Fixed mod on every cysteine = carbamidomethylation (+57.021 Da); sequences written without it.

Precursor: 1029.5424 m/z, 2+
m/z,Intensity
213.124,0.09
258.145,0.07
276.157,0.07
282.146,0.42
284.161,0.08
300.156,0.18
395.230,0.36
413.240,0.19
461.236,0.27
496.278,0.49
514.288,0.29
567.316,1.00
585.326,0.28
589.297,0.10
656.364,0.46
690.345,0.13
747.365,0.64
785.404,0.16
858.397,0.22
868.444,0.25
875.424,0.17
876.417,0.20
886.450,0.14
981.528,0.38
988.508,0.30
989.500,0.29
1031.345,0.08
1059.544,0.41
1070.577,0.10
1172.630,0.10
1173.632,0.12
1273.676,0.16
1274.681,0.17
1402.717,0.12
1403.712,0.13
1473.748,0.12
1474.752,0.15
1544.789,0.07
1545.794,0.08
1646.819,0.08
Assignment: (ac)-AVSLTAAETLALQGTQGQEK - very high
Molecular formula: C87H148N24O33 | Precursor mass error: +3.0 ppm | Share of listed intensity explained: 92% | Bonds covered: 16 of 19 | Protein: Zinc finger protein 232 (ZNF232, Q9UNY5) | Species: Homo sapiens | Measured neutral mass: 2057.070 Da | Order not fixed by the main ion series: A1-V2, G17-Q18, E19-K20
Peak identities: b2 at 213.12, y2-H2O at 258.15, y2 at 276.16, b3-H2O at 282.15, b3 at 300.16, b4-H2O at 395.23, b4 at 413.24, y4 at 461.24, b5-H2O at 496.28, b5 at 514.29, b6-H2O at 567.32, b6 at 585.33, y5 at 589.30, b7 at 656.36, y6 at 690.35, y7 at 747.37, b8 at 785.40, y8-NH3 at 858.40, b9-H2O at 868.44, y8 at 875.42, b9 at 886.45, b10-H2O at 981.53, y9 at 988.51, y10 at 1059.54, b11 at 1070.58, y11 at 1172.63, y11 iso1 at 1173.63, y12 at 1273.68, y12 iso1 at 1274.68, y13 at 1402.72, y13 iso1 at 1403.71, y14 at 1473.75, y14 iso1 at 1474.75, y15 at 1544.79, y15 iso1 at 1545.79

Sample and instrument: Origin (species): Homo sapiens. Dissociation method: HCD.